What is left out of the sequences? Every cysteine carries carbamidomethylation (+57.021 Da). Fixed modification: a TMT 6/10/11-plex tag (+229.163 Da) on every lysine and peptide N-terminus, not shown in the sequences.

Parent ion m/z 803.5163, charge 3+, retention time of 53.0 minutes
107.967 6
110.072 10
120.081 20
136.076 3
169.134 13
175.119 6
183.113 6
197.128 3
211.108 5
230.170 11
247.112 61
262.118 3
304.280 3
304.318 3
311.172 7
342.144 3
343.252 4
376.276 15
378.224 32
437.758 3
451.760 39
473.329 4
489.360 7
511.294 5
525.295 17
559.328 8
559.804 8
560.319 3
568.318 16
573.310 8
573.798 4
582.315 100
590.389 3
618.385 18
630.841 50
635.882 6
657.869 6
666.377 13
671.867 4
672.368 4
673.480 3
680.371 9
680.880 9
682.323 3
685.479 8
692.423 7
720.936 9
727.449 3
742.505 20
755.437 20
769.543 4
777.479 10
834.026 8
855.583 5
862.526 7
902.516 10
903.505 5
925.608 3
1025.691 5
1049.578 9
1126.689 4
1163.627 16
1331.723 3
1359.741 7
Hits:
* TIDKPAWLGLLGPVIK 99%
Molecular formula: C107[13C]12H197N22[15N]3O26 | Matched intensity: 18% | Protein: Ceruloplasmin (Cp, A0A8I6A708) | Protein's organism: Rattus norvegicus | Neutral mass: 2407.527 Da | Order taken from the database: T1-D3, K4-W7, P13-V14
Assigned peaks: intact tag = 230.17, y1 = 376.28, y2 = 489.36, b3 = 559.33, b7^2+ = 635.88, y4 = 685.48, b8^2+ = 692.42, b9^2+ = 720.94, y5 = 742.51, b10^2+ = 777.48, b11^2+ = 834.03, y6 = 855.58, b12^2+ = 862.53, y13^2+ = 925.61, y8 = 1025.69

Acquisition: The sample comes from Rattus norvegicus. The sample: material: adenohypophysis; multiplexed conditions: negative control and GnRH (gonadorelin) treated. Enzyme: trypsin. Acquired on Q Exactive HF with HCD.